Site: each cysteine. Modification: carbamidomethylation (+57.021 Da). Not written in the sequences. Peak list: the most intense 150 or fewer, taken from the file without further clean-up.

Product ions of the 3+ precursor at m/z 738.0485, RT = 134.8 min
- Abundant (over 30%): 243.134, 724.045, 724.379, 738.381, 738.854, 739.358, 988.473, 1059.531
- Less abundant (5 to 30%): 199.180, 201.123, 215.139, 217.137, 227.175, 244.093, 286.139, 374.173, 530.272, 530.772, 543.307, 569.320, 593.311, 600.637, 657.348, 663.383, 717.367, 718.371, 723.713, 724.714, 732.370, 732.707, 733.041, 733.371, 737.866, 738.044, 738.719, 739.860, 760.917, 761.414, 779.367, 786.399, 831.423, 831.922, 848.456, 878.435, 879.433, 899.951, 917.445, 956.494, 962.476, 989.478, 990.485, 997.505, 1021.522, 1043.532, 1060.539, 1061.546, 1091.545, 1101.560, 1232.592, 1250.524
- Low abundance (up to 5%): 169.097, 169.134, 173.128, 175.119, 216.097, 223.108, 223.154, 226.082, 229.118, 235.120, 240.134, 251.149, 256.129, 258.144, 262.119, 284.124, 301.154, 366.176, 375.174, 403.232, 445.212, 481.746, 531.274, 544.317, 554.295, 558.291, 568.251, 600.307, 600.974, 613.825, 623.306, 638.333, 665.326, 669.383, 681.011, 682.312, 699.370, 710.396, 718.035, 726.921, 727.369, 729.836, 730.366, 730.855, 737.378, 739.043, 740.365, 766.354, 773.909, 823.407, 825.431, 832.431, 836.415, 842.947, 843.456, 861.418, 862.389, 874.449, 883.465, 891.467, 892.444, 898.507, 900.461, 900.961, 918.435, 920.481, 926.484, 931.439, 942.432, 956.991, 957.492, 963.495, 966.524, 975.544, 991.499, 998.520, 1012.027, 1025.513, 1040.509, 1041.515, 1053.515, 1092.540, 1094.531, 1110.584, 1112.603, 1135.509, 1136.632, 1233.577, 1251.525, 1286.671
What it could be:
1. [+43.0058]-KELHDLFNLPHDRPYFK, confident
Mods: carbamylation on the N-terminus; Monoisotopic mass: 2211.1225 Da; Intensity explained: 24%; Protein's organism: Homo sapiens; Residues whose order the peaks leave open: Y15-K17
Peak assignments: {"284.12": "b2-NH3", "301.15": "b2", "366.18": "int. LHD", "481.75": "y7++", "530.27": "y8++", "530.77": "y8++ isotope", "531.27": "y8++ 2nd isotope", "554.30": "y4", "600.31": "y14+++", "681.01": "y16+++", "710.40": "y5", "717.37": "y11++", "732.37": "precursor-NH3+++", "732.71": "precursor-NH3+++ isotope", "733.04": "precursor-NH3+++ 2nd isotope", "733.37": "precursor-NH3+++ 3rd isotope", "738.04": "precursor+++", "773.91": "y12++", "825.43": "y6", "831.42": "y13++", "831.92": "y13++ isotope", "832.43": "y13++ 2nd isotope", "878.44": "b14++", "899.95": "y14++", "956.49": "y15++", "956.99": "y15++ isotope", "957.49": "y15++ 2nd isotope", "962.48": "y7", "1040.51": "b8", "1041.52": "b8 isotope", "1059.53": "y8", "1060.54": "y8 isotope", "1061.55": "y8 2nd isotope", "1286.67": "y10"}

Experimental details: The sample is from Homo sapiens. The sample: strain: LoVo. The protease used was trypsin. How were the ions fragmented? By HCD.